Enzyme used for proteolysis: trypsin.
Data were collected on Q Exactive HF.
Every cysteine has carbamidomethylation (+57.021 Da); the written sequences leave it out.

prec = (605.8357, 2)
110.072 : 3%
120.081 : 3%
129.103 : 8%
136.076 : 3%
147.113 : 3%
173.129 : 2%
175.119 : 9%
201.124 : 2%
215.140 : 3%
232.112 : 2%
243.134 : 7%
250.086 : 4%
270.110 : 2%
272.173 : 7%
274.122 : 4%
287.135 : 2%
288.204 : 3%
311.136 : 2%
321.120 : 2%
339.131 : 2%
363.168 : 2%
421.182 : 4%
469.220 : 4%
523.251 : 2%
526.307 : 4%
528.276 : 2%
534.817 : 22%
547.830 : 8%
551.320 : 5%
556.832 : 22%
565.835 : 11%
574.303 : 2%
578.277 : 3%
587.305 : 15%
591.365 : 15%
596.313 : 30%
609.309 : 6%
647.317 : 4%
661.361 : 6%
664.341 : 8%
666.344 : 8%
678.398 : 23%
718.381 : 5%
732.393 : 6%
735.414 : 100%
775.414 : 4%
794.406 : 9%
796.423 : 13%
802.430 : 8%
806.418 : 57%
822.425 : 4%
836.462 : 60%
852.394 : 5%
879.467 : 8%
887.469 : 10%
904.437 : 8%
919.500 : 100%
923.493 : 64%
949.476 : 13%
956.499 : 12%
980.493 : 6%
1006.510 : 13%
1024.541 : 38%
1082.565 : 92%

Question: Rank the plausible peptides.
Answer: KYLAANFVER (prob. 0.99)

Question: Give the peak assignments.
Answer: 175.12: y1 | 664.34: y5 | 806.42: y7 | 919.50: y8 | 1082.57: y9 | 661.36: b6 | 287.14: y2-NH3 | 647.32: y5-NH3 | 120.08: imm(F) | 136.08: imm(Y)